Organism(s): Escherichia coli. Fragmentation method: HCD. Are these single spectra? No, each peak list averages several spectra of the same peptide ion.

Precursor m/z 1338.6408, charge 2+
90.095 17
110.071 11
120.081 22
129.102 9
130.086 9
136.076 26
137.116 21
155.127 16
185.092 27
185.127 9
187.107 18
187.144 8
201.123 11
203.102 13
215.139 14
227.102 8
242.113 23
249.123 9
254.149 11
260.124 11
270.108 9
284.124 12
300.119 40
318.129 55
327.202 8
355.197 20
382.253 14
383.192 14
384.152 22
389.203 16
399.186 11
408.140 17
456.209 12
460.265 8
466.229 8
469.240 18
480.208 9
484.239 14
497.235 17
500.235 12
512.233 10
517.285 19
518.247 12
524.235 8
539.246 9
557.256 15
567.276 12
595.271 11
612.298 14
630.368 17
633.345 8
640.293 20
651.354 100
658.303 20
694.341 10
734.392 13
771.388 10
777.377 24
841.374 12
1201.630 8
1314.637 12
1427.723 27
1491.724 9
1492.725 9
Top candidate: TTDVTGTIE[+57.0215]LPEGVEM[+57.0215]VM[+15.9949]PGDNIK
ID confidence: very weak, 20%
Also possible: TTDVTGTIELPEGVEM[+57.0215]VM[+15.9949]PGD[+57.0215]NIK [very weak, 15%]; TTDVTGTIELPEGVE[+57.0215]M[+57.0215]VM[+15.9949]PGDNIK [very weak, 10%]; TTDVTGTIELPE[+57.0215]GVEM[+57.0215]VM[+15.9949]PGDNIK [very weak, 5%]; something unlisted [weak, 50%]
The site of the modification is ambiguous.
Labelled peaks, taking the likeliest candidate: 129.10 is y1-H2O | 130.09 is y1-NH3 | 185.09 is b2-H2O | 203.10 is b2 | 242.11 is TGT-H2O internal | 260.12 is TGT internal | 270.11 is PGD internal | 284.12 is PEG internal | 300.12 is b3-H2O | 318.13 is b3 | 383.19 is PEGV internal | 384.15 is PGDN internal | 399.19 is b4-H2O | 497.24 is PGDNI internal | 500.24 is b5-H2O | 512.23 is PEGVE internal | 518.25 is b5 | 557.26 is b6-H2O | 658.30 is b7-H2O | 771.39 is b8-H2O | 1314.64 is b12